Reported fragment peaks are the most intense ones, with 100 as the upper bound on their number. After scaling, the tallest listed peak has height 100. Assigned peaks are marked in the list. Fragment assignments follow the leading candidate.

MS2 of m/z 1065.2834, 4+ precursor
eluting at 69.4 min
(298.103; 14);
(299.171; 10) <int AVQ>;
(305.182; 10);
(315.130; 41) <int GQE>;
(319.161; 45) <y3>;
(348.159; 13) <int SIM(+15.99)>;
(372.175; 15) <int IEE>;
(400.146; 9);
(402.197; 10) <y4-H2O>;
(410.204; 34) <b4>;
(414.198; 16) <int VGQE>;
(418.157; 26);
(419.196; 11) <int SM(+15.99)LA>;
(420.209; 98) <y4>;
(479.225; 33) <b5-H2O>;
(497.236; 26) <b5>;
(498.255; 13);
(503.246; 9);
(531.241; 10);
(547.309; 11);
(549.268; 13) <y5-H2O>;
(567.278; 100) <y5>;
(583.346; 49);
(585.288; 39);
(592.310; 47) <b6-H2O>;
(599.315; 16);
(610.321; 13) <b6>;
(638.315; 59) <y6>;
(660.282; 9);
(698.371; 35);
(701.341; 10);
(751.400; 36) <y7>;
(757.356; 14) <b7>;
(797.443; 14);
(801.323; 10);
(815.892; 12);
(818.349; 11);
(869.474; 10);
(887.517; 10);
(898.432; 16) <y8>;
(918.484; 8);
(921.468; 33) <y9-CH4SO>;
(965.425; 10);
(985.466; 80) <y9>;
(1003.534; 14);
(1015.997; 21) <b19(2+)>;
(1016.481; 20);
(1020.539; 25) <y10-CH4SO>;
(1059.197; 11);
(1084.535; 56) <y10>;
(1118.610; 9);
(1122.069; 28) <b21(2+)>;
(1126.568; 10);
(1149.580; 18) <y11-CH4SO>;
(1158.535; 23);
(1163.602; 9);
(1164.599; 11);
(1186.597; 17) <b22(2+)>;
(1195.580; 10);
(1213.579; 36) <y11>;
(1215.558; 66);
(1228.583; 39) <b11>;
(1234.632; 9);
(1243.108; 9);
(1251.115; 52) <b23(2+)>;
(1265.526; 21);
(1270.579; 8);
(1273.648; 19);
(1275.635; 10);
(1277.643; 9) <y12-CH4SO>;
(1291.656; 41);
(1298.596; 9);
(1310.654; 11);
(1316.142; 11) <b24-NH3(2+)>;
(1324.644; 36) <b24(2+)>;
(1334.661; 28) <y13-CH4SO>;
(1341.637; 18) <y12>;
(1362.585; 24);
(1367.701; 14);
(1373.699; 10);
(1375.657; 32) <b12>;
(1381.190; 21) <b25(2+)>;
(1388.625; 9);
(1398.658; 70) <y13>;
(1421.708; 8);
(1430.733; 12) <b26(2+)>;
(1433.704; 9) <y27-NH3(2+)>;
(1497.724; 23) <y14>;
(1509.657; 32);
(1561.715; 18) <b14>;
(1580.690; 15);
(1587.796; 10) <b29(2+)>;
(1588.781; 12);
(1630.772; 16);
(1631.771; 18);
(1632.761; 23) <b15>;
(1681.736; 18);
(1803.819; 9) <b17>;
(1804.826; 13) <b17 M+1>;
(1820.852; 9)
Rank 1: (-17.03)-QAVQSIM(+15.99)EDKVFGEAGNKVVIEEFLVGQEVSM(+15.99)LAFTDGK
Confidence: 99%
Chemical formula: C188H297N45O63S2; Calculated mass: 4257.0861 Da; Mass error: +4.3 ppm; Backbone bonds with an ion: 26 of 38; From protein: Phosphoribosylamine--glycine ligase (purD, A3DEU8); Residues: 164-202; Observed mass: 4257.104 Da; Order not fixed by the main ion series: Q1-Q4, E8-V11, G13-E14, G16-N17, K18-V19, V20-I21, D37-K39

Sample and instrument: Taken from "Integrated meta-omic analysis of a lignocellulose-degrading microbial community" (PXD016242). Experimental condition: organism: SEM1b microbial consortium (Ruminiclostridium thermocellum, Coprothermobacter proteolyticus, Methanothermobacter thermautotrophicus and others); material: cells from culture; medium: spruce cellulose medium; time: 23 h. Protease used: trypsin. MS instrument: Q Exactive | fragmentation: HCD.